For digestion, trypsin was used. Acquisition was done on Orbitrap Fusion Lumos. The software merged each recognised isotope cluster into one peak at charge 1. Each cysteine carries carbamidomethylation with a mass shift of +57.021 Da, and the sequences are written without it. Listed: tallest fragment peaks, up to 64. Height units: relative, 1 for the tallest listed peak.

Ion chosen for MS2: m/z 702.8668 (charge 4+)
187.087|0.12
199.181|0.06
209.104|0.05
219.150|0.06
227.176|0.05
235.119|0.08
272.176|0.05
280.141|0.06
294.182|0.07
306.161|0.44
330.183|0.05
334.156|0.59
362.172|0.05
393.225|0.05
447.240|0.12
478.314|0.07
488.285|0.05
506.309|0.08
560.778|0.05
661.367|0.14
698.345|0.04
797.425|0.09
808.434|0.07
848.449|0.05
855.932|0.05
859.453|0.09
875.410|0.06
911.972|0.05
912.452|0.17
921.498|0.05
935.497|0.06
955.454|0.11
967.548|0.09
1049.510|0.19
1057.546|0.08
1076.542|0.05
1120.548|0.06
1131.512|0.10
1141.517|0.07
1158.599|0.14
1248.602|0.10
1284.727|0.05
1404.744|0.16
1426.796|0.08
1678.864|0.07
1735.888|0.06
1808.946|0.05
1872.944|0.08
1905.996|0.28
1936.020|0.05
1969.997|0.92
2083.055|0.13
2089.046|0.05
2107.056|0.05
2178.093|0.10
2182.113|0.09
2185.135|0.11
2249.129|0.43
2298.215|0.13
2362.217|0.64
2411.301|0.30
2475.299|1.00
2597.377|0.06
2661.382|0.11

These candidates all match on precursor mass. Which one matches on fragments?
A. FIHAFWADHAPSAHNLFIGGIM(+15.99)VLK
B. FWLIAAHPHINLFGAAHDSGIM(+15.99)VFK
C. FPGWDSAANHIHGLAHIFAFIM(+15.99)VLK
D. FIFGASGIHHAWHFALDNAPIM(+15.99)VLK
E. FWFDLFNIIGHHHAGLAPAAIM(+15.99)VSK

B
b and y ions with a match: 3 for A, 19 for B, 2 for C, 3 for D and 3 for E.

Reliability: 0.99
Ion assignments:
- y2, 294.182
- y7, 797.425
- y8, 912.452
- y9, 1049.510
- y10, 1120.548
- y10++, 560.778
- y12, 1248.602
- y13++, 698.345
- y16, 1735.888
- y17, 1872.944
- y18, 1969.997
- y19, 2107.056
- y20, 2178.093
- y21, 2249.129
- y22, 2362.217
- y23, 2475.299
- y24, 2661.382
- b2, 334.156
- b3, 447.240
- y8-CH4SO, 848.449
- y17-CH4SO, 1808.946
- y18-CH4SO, 1905.996
- y19-H2O, 2089.046
- y21-CH4SO, 2185.135
- y22-CH4SO, 2298.215
- y23-CH4SO, 2411.301
- y24-CH4SO, 2597.377
- a2, 306.161
- internal LI-CO, 199.181
- internal AH, 209.104
- internal LI, 227.176
- internal HP, 235.119
- internal AAH, 280.141
- internal IAAH, 393.225
- internal INLF, 488.285